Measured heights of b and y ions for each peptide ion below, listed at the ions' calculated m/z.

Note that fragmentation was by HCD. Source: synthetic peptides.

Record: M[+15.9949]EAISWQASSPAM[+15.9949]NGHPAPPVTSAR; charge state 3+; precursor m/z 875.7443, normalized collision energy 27
277.085 40 b2
348.122 73 b3
461.206 23 b4
548.238 12 b5
727.410 29 y7
759.878 32 y15^2
803.394 25 y16^2
846.910 43 y17^2
862.376 12 b7
882.428 65 y18^2
895.500 48 y9
946.458 34 y19^2
1039.497 43 y20^2
1083.013 100 y21^2
1139.555 37 y22^2

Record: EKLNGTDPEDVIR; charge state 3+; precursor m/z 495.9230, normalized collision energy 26
175.119 7 y1
194.139 1 y3^2
251.653 1 y4^2
258.145 1 b2
288.203 7 y2
322.174 1 b6^2
364.701 100 y6^2
371.229 3 b3
379.688 2 b7^2
387.271 9 y3
422.214 8 y7^2
428.214 1 b8^2
485.272 3 b4
492.735 1 b9^2
502.298 39 y4
542.293 1 b5
550.249 1 b10^2
631.341 13 y5
643.341 1 b6
678.859 1 y12^2
728.394 29 y6
758.368 18 b7
843.421 4 y7
855.421 1 b8
984.463 1 b9
1001.490 1 y9
1099.490 1 b10

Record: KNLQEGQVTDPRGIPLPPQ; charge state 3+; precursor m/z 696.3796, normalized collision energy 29
147.076 31 y1
244.129 51 y2
341.182 100 y3
356.229 1 b3
449.243 1 b8^2
484.288 1 b4
499.767 1 b9^2
613.330 3 b5
712.368 3 b13^2
768.910 21 b14^2
798.410 2 b7
817.436 7 b15^2
866.455 3 y16^2
873.979 76 b16^2
897.479 5 b8
922.505 9 b17^2
922.997 6 y17^2
1113.553 23 b10

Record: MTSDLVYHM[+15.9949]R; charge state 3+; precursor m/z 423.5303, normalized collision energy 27
175.119 10 y1
230.110 5 y3^2
233.095 21 b2
311.642 14 y4^2
322.154 14 y2
361.176 15 y5^2
417.718 28 y6^2
435.154 3 b4
459.213 39 y3
475.232 22 y7^2
518.748 73 y8^2
548.238 2 b5
569.271 68 y9^2
622.277 100 y4
721.345 44 y5
834.429 10 y6
949.456 11 y7
1036.488 2 y8